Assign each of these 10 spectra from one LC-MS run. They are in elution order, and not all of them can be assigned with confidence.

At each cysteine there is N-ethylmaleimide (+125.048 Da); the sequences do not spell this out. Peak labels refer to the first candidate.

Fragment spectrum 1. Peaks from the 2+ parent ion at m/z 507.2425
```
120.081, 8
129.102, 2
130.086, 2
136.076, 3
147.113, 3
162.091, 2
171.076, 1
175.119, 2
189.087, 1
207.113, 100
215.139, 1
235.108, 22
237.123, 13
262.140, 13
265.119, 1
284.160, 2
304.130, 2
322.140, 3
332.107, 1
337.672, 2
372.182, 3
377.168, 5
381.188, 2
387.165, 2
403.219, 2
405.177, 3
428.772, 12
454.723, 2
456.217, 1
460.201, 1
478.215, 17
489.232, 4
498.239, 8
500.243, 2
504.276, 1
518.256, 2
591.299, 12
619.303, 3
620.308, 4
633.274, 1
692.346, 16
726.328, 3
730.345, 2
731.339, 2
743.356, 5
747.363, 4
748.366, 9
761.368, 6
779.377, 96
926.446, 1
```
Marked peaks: y(1) +K = 147.113, y(2) +D = 262.140, y(3) +D = 377.168, y(4) +T = 478.215, y(5) +I = 591.299, y(6) +T = 692.346, y(7) +S = 779.377, y(8) +F = 926.446, b(2) +SF = 235.108, b(3) +S = 322.140, y(1)-H2O = 129.102, y(1)-NH3 = 130.086, y(4)-H2O = 460.201, y(6)-H2O^2 = 337.672, y(7)-H2O = 761.368, y(7)-H2O^2 = 381.188, y(8)-H2O^2 = 454.723, b(3)-H2O = 304.130, b(4)-H2O = 405.177, b(5)-H2O = 518.256, b(6)-H2O = 619.303, a(2) = 207.113, prec-H2O^2 = 498.239, internal ST-H2O = 171.076, internal ST = 189.087, internal TI = 215.139, internal TDD = 332.107, internal STIT = 403.219, imm. F = 120.081
Proposed peptide: SFSTITDDK
Match confidence: confident

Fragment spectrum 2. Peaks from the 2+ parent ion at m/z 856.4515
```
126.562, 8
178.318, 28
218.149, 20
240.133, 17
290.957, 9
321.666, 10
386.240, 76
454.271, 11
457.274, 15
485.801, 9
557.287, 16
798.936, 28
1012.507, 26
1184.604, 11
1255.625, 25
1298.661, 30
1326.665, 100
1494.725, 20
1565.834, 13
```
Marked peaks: y(2) +AK = 218.149, y(4) +PA = 386.240, y(5) +A = 457.274, y(17)^2 = 798.936, b(10) = 1012.507, b(11)^2 +T = 557.287, b(12) +A = 1184.604, b(13) +A = 1255.625, b(14) +A = 1326.665, a(14) = 1298.661, internal AAP = 240.133
Proposed peptide: DRVVVEGAADTAAAPAAK
Match confidence: probable

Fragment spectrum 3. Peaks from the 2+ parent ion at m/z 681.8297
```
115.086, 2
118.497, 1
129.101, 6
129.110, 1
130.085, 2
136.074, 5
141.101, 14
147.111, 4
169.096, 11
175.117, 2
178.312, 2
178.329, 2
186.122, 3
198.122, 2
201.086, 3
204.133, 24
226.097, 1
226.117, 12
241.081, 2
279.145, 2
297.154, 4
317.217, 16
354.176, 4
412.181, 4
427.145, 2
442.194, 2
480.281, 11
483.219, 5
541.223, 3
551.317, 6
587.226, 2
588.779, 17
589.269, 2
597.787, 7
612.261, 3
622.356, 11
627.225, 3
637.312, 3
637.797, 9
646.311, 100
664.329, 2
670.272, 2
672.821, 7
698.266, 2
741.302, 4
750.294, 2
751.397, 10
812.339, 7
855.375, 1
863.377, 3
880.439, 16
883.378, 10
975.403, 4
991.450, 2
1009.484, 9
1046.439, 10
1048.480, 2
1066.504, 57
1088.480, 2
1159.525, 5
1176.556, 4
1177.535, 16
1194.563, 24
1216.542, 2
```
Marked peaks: y(1) +K = 147.111, y(2) +G = 204.133, y(3) +L = 317.217, y(4) +Y = 480.281, y(5) +A = 551.317, y(6) +A = 622.356, y(7) +E = 751.397, y(8) +E = 880.439, y(9) +E = 1009.484, y(10) +G = 1066.504, y(11) +Q = 1194.563, y(11)^2 = 597.787, y(12)^2 +P = 646.311, b(2) +AP = 169.096, b(3) +Q = 297.154, b(4) +G = 354.176, b(5) +E = 483.219, b(6) +E = 612.261, b(7) +E = 741.302, b(8) +A = 812.339, b(9) +A = 883.378, b(10) +Y = 1046.439, b(11) +L = 1159.525, b(12) +G = 1216.542, y(1)-H2O = 129.101, y(1)-NH3 = 130.085, y(2)-H2O = 186.122, y(10)-H2O = 1048.480, y(11)-H2O = 1176.556, y(11)-NH3 = 1177.535, y(11)-H2O^2 = 588.779, y(11)-NH3^2 = 589.269, y(12)-H2O^2 = 637.312, y(12)-NH3^2 = 637.797, b(3)-H2O = 279.145, a(2) = 141.101, prec-H2O^2 = 672.821, internal PQ-CO = 198.122, internal EA = 201.086, internal PQ = 226.117, internal PQGE = 412.181, internal PQGEE = 541.223, imm. Y = 136.074
Proposed peptide: APQGEEEAAYLGK
Match confidence: confident

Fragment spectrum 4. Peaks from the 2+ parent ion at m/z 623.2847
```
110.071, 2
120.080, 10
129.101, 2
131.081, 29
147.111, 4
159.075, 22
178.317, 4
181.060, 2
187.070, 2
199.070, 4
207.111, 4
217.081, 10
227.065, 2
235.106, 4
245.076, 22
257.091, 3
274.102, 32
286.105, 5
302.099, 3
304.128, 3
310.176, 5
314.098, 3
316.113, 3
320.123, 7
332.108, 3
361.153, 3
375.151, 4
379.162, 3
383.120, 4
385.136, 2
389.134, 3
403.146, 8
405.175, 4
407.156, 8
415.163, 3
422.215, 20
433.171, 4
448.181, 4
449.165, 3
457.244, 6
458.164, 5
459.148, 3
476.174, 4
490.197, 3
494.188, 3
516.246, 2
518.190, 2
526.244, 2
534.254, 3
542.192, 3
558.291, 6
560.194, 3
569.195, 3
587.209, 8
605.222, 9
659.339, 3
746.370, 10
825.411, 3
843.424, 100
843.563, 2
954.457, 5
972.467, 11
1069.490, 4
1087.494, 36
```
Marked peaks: y(1) +K = 147.111, y(2) +Y = 310.176, y(3) +F = 457.244, y(4) +T = 558.291, y(5) +T = 659.339, y(6) +S = 746.370, y(7) +P = 843.424, y(7)^2 = 422.215, y(8) +E = 972.467, y(9) +D = 1087.494, b(2) +SA = 159.075, b(3) +D = 274.102, b(4) +E = 403.146, y(1)-H2O = 129.101, y(7)-H2O = 825.411, y(8)-H2O = 954.457, y(9)-H2O = 1069.490, b(4)-H2O = 385.136, a(2) = 131.081, a(4) = 375.151, internal AD = 187.070, internal DE-CO = 217.081, internal DE-H2O = 227.065, internal DE = 245.076, internal ADE = 316.113, internal PSTTF = 534.254, imm. F = 120.080
Proposed peptide: SADEPSTTFYK
Match confidence: confident

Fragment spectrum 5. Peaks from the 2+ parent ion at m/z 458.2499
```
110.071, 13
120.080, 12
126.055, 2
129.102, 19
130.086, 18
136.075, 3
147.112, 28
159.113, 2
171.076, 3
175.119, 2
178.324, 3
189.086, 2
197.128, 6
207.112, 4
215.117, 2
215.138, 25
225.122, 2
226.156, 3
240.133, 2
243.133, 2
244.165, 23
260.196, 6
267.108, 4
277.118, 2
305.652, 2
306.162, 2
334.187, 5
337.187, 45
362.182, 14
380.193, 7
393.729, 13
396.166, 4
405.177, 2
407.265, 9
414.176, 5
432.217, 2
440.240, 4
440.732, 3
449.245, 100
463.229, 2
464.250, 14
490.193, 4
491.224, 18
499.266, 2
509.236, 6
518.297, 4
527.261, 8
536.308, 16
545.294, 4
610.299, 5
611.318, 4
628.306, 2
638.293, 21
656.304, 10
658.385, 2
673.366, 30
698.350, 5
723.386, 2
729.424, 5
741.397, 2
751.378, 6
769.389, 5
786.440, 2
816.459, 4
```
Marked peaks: y(1) +K = 147.112, y(2) +L = 260.196, y(3) +F = 407.265, y(4) +E = 536.308, y(5) +H = 673.366, y(5)^2 = 337.187, y(6)^2 +L = 393.729, b(2) +EL = 243.133, b(3) +H = 380.193, b(4) +E = 509.236, b(5) +F = 656.304, b(6) +L = 769.389, y(1)-H2O = 129.102, y(1)-NH3 = 130.086, y(4)-H2O = 518.297, b(2)-H2O = 225.122, b(3)-H2O = 362.182, b(4)-H2O = 491.224, b(5)-H2O = 638.293, b(6)-H2O = 751.378, a(2) = 215.138, a(5) = 628.306, a(6) = 741.397, prec-H2O^2 = 449.245, internal HE = 267.108, internal EF = 277.118, internal HEF-H2O = 396.166, internal HEF = 414.176, internal LHEF = 527.261, imm. H = 110.071, imm. F = 120.080
Proposed peptide: ELHEFLK
Match confidence: confident

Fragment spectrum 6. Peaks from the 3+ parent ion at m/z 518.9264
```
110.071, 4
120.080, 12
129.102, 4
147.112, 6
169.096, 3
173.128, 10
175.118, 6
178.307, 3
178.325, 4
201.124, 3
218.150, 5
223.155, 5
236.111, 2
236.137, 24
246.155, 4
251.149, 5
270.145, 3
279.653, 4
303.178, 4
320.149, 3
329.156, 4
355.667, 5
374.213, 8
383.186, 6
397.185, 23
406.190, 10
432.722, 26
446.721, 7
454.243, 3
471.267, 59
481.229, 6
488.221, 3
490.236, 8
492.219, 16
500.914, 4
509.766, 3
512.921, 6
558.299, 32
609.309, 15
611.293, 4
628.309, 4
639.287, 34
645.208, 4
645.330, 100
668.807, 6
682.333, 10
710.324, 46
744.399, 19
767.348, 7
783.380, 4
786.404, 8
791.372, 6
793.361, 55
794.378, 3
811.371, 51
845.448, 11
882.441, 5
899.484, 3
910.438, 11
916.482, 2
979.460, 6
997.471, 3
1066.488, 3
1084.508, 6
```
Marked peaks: y(1) +R = 175.118, y(2) +A = 246.155, y(3) +G = 303.178, y(4) +A = 374.213, y(5) +P = 471.267, y(5)^2 = 236.137, y(6) +S = 558.299, y(6)^2 = 279.653, y(7) +S = 645.330, y(8) +V = 744.399, y(9) +T = 845.448, y(10) +A = 916.482, b(3) +RGD = 329.156, b(4) +Y = 492.219, b(5) +F = 639.287, b(5)^2 = 320.149, b(6) +A = 710.324, b(6)^2 = 355.667, b(7) +T = 811.371, b(7)^2 = 406.190, b(8) +V = 910.438, b(9) +S = 997.471, b(10) +S = 1084.508, y(5)-NH3 = 454.243, y(7)-NH3 = 628.309, b(7)-H2O = 793.361, b(7)-H2O^2 = 397.185, b(8)-H2O^2 = 446.721, b(9)-H2O = 979.460, b(9)-H2O^2 = 490.236, b(10)-H2O = 1066.488, a(5) = 611.293, a(6) = 682.333, a(7) = 783.380, a(8) = 882.441, prec-H2O^3 = 512.921, internal PA = 169.096, internal TV-CO = 173.128, internal TV = 201.124, imm. F = 120.080
Proposed peptide: RGDYFATVSSPAGAR
Match confidence: confident

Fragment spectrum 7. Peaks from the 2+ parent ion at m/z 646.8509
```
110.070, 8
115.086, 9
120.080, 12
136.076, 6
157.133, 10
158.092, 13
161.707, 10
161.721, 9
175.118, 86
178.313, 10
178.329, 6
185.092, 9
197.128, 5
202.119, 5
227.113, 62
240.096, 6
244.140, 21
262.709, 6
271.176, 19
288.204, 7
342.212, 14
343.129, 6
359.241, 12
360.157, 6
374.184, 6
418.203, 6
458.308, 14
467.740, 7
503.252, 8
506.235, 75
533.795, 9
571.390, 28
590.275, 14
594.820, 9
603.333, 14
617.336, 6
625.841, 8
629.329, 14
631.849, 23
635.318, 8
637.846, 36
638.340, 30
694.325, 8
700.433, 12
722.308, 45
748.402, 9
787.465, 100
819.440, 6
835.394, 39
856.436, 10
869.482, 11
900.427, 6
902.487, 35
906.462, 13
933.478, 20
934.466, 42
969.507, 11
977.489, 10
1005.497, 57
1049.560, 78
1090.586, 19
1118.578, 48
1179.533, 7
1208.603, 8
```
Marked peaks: y(1) +R = 175.118, y(2) +L = 288.204, y(3) +A = 359.241, y(4) +V = 458.308, y(5) +I = 571.390, y(6) +E = 700.433, y(7) +S = 787.465, y(8) +D = 902.487, y(9) +F = 1049.560, y(10)^2 +R = 603.333, b(2) +SR = 244.140, b(4) +FD = 506.235, b(6) +SE = 722.308, b(7) +I = 835.394, b(7)^2 = 418.203, b(8) +V = 934.466, b(9) +A = 1005.497, b(9)^2 = 503.252, b(10) +L = 1118.578, y(1)-NH3 = 158.092, y(2)-NH3 = 271.176, y(3)-NH3 = 342.212, y(10)-NH3^2 = 594.820, b(2)-NH3 = 227.113, b(3)-NH3 = 374.184, a(8) = 906.462, a(10) = 1090.586, prec-H2O^2 = 637.846, prec-NH3^2 = 638.340, imm. F = 120.080
Proposed peptide: SRFDSEIVALR
Match confidence: confident

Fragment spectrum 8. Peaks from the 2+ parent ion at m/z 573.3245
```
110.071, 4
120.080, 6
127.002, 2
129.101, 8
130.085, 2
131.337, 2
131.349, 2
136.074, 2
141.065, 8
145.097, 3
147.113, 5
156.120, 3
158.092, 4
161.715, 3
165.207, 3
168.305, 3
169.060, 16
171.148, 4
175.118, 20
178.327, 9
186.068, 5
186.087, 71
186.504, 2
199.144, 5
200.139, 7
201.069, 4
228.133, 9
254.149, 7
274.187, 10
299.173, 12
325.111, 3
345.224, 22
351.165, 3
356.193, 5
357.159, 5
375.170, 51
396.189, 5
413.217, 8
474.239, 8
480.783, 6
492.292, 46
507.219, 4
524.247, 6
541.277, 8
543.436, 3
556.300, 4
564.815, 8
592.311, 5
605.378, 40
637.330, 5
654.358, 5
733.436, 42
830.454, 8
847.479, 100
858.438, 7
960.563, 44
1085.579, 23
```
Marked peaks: y(1) +R = 175.118, y(2) +V = 274.187, y(3) +A = 345.224, y(4) +F = 492.292, y(5) +L = 605.378, y(6) +Q = 733.436, y(7) +N = 847.479, y(8) +L = 960.563, y(8)^2 = 480.783, b(2) +AN = 186.087, b(3) +L = 299.173, b(4) +N = 413.217, b(5) +Q = 541.277, b(6) +L = 654.358, y(7)-NH3 = 830.454, b(2)-NH3 = 169.060, b(4)-NH3 = 396.189, b(5)-NH3 = 524.247, b(6)-NH3 = 637.330, a(2) = 158.092, prec-NH3^2 = 564.815, internal NL-CO = 200.139, internal NL = 228.133, internal LNQ = 356.193, imm. F = 120.080
Proposed peptide: ANLNQLFAVR
Match confidence: possible
Runners-up: ANINQLFAVR [possible]
The sequence fits with Ile and with Leu.

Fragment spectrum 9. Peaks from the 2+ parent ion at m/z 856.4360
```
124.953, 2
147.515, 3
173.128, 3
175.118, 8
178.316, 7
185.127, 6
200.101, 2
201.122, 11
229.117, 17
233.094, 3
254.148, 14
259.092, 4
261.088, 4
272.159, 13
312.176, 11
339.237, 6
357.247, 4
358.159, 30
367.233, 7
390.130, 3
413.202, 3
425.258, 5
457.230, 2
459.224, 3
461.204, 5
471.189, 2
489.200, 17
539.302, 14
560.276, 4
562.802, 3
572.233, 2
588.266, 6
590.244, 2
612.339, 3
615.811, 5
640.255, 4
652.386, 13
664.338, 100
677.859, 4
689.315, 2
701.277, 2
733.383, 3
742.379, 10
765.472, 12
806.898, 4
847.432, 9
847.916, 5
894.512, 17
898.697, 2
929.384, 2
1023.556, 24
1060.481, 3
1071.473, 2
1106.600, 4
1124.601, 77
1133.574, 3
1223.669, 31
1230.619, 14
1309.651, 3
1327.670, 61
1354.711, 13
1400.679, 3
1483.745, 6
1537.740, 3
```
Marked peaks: y(1) +R = 175.118, y(2) +H = 312.176, y(3) +L = 425.258, y(4) +N = 539.302, y(5) +L = 652.386, y(6) +L = 765.472, y(7) +E = 894.512, y(8) +E = 1023.556, y(9) +T = 1124.601, y(9)^2 = 562.802, y(10) +V = 1223.669, y(10)^2 = 612.339, y(11) +M = 1354.711, y(11)^2 = 677.859, y(12) +E = 1483.745, y(12)^2 = 742.379, y(13)^2 +E = 806.898, b(2) +VE = 229.117, b(3) +E = 358.159, b(4) +M = 489.200, b(5) +V = 588.266, b(6) +T = 689.315, b(9) +EEL = 1060.481, b(12) +LNL = 1400.679, b(13) +H = 1537.740, y(9)-H2O = 1106.600, y(12)-H2O^2 = 733.383, b(4)-H2O = 471.189, b(8)-H2O = 929.384, a(2) = 201.122, a(4) = 461.204, a(5) = 560.276, prec-H2O^2 = 847.432, prec-NH3^2 = 847.916, internal EM-CO = 233.094, internal EE = 259.092, internal EM = 261.088, internal EEM = 390.130
Proposed peptide: VEEMVTEELLNLHR
Match confidence: confident

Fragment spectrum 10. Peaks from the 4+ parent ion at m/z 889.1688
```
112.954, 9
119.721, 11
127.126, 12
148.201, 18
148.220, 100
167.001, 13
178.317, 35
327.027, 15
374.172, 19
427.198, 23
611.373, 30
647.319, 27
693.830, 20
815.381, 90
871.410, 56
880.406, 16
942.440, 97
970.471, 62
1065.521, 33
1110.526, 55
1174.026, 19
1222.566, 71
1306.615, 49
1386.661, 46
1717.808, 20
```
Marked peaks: y(9) = 1065.521, y(12) +PSH = 1386.661, y(12)^2 = 693.830, y(17)^2 = 970.471, y(17)^3 = 647.319, y(20)^2 +FEM = 1174.026, y(21)^2 +P = 1222.566, y(21)^3 = 815.381, y(23)^2 +PA = 1306.615, b(8) = 871.410, b(9) +A = 942.440, b(11) +PA = 1110.526, b(8)-H2O^2 = 427.198, internal PFE = 374.172
Proposed peptide: RQDAQQSGAPAPFEMPEDVLPSHPLDEVSYDK
Match confidence: possible

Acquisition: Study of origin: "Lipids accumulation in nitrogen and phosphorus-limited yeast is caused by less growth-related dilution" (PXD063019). The study's record names Yarrowia lipolytica and Rhodotorula toruloides. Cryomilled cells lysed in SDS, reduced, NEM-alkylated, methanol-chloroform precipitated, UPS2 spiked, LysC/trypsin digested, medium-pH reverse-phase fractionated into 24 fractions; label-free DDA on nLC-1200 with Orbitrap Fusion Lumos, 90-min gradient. Conditions of this sample: strain: IFO0880; material: cells; method: label-free data-dependent acquisition, Orbitrap Fusion Lumos. Digest: trypsin. Frag. method: HCD.